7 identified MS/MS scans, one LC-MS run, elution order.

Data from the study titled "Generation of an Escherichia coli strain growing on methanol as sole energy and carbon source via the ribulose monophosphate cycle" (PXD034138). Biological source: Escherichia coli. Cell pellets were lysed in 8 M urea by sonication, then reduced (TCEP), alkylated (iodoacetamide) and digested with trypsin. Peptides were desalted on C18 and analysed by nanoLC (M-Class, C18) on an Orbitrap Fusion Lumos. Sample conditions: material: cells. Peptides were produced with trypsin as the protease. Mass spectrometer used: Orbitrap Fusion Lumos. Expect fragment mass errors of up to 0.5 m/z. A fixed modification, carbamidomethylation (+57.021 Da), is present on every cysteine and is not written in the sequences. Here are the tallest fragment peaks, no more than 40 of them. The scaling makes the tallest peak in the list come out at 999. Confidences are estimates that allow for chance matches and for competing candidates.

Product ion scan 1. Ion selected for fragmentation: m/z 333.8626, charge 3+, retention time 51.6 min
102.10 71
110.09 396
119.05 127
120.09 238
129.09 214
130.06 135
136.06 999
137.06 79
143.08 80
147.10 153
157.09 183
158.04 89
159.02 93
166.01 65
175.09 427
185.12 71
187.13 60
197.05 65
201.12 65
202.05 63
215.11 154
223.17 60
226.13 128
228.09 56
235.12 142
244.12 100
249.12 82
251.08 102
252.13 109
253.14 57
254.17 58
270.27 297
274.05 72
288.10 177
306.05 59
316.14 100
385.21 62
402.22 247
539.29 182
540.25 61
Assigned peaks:
ion	m/z
y(1) +R	175.09
y(2) +I	288.10
y(3) +N	402.22
y(4) +H	539.29
y(4)++	270.27
y(1)-H2O	157.09
y(3)-NH3	385.21
a(2)	249.12
imm H	110.09
imm Y	136.06
y(4) iso1	540.25
Call: YIALHNIR
Conf.: probable, 95%
Precursor error: -0.2 ppm; Matched intensity: 52%; Bond coverage: 4 of 7; From protein: L-threonine dehydratase biosynthetic IlvA (ilvA, P04968)

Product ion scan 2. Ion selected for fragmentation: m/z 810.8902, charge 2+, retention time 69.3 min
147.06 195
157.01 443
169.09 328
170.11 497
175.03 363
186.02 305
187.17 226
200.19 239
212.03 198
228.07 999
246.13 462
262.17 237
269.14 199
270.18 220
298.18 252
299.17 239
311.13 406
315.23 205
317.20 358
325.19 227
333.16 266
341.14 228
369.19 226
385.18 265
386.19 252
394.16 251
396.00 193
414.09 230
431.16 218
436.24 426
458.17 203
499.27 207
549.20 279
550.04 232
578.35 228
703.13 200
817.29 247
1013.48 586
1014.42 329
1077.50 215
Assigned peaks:
ion	m/z
y(3) +CEK	436.24
y(4) +L	549.20
y(9)	1077.50
b(2) +SS	175.03
b(3) +A	246.13
b(4) +A	317.20
b(5) +N	431.16
b(2)-H2O	157.01
b(3)-H2O	228.07
b(5)-NH3	414.09
a(2) or y(1)	147.06
Call: SSAANIPVNM(ox)ALCEK
Conf.: confident, 99%
Precursor error: +0.7 ppm; Matched intensity: 35%; Bond coverage: 7 of 14; From protein: Serine/threonine transporter SstT (sstT, P0AGE5)

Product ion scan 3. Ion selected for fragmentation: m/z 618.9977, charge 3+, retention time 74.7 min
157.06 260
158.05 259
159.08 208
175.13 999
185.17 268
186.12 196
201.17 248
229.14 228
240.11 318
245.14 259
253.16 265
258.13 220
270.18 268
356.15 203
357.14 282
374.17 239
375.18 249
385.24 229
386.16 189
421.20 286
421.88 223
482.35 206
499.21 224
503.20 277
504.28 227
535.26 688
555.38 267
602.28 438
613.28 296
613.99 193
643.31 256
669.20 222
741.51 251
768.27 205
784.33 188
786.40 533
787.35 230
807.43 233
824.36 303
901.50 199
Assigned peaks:
ion	m/z
y(1) +R	175.13
y(3) +QA	374.17
y(4) +E	503.20
y(5) +V	602.28
y(7) +AL	786.40
y(8) +D	901.50
y(11)++ +RDI	643.31
b(2) +LR	270.18
b(7)++	421.20
b(9)++ +ID	535.26
b(13)++	741.51
y(1)-H2O	157.06
y(2)-NH3	229.14
b(2)-NH3	253.16
b(7)-NH3	824.36
y(3)-H2O or a(3)	356.15
y(3)-NH3 or b(9)+++	357.14
parent-H2O+++	613.28
y(7) iso1	787.35
Call: LRNGERDIDALVEQAR
Conf.: confident, 99%
Precursor error: +0.3 ppm; Matched intensity: 57%; Bond coverage: 9 of 15; From protein: Uncharacterized protein YbeL (ybeL, P0AAU1)

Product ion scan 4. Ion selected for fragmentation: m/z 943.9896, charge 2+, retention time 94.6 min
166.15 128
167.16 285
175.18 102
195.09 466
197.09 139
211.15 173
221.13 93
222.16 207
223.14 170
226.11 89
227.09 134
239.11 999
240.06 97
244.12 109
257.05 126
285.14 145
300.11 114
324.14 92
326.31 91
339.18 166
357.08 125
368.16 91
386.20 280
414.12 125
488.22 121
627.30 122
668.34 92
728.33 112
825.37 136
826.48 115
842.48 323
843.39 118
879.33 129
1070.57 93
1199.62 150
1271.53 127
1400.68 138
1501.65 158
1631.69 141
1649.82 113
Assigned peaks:
ion	m/z
y(5)	488.22
y(8) +KLL	842.48
y(10) +LD	1070.57
y(11) +E	1199.62
y(14) +SGG	1400.68
y(15) +T	1501.65
b(2) +TH	239.11
b(3) +F	386.20
b(2)-H2O	221.13
b(3)-H2O	368.16
a(2)	211.15
y(8)-NH3 or y(16)++	825.37
y(8) iso1	843.39
Call: THFTSGGELDKLLAAGRN
Conf.: probable, 90%
Precursor error: +0.0 ppm; Matched intensity: 43%; Bond coverage: 7 of 17; From protein: Thiosulfate-binding protein (cysP, P16700)

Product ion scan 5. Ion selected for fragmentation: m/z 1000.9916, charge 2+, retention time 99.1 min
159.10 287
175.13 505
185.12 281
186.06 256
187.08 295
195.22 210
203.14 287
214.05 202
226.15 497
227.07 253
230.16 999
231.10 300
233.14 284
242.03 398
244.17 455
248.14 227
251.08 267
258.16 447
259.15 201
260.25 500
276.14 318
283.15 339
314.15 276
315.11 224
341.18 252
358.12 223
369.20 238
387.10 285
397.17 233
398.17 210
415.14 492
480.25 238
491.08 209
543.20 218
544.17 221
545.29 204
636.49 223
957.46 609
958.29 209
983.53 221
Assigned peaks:
ion	m/z
y(2) +LK	260.25
y(5) +TQF	636.49
b(2) +AD	187.08
b(3) +G	244.17
b(6) +GDK	544.17
b(10)++	480.25
b(3)-H2O	226.15
b(4)-H2O	283.15
a(2)	159.10
Call: ADGGDKGKTEQFMTQFLK
Conf.: probable, 90%
Precursor error: +0.7 ppm; Matched intensity: 24%; Bond coverage: 6 of 17; From protein: Thiosulfate-binding protein (cysP, P16700)

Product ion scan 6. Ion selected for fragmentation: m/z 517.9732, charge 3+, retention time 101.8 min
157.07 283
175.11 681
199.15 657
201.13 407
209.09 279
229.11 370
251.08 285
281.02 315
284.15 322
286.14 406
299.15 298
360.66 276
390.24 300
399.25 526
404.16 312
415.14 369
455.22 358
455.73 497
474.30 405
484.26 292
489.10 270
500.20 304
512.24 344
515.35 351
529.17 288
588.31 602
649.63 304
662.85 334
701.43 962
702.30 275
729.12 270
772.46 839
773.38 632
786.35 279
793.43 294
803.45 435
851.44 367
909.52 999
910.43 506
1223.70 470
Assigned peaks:
ion	m/z
y(1) +R	175.11
y(3) +TK	404.16
y(5) +AL	588.31
y(6) +L	701.43
y(7) +A	772.46
y(8) +H	909.52
y(8)++	455.73
y(12)++	662.85
b(2) +MP	229.11
b(4)++ +TS	209.09
b(8)	851.44
y(1)-H2O	157.07
a(2)	201.13
y(6) iso1	702.30
y(8) iso1	910.43
Call: MPTSLIHALALTKR
Conf.: confident, 99%
Precursor error: +0.7 ppm; Matched intensity: 46%; Bond coverage: 8 of 13; From protein: Fumarate hydratase class II (fumC, Q8X769)

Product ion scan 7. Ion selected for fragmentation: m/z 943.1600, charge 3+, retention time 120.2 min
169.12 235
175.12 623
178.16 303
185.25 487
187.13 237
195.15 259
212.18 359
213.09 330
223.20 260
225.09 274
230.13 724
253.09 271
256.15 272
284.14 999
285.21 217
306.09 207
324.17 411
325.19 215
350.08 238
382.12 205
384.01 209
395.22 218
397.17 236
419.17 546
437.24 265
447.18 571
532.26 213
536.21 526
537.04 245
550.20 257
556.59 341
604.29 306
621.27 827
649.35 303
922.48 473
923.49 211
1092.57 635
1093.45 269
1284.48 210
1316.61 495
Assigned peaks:
ion	m/z
y(1) +R	175.12
y(3) +YV	437.24
y(5) +PS	621.27
y(8) +GMI	922.48
y(10) +GI	1092.57
y(12) +SH	1316.61
b(3) +LVA	284.14
b(5) +DH	536.21
b(6) +L	649.35
y(3)-H2O	419.17
b(2)-H2O	195.15
a(2)	185.25
a(3) or y(2)-H2O	256.15
b(4)-NH3 or b(7)++	382.12
y(17)+++ or y(5)-NH3	604.29
b(5) iso1	537.04
y(8) iso1	923.49
y(10) iso1	1093.45
Call: LVADHLIAANLAGHDSHGIGMIPSYVR
Conf.: probable, 90%
Precursor error: -0.6 ppm; Matched intensity: 55%; Bond coverage: 9 of 26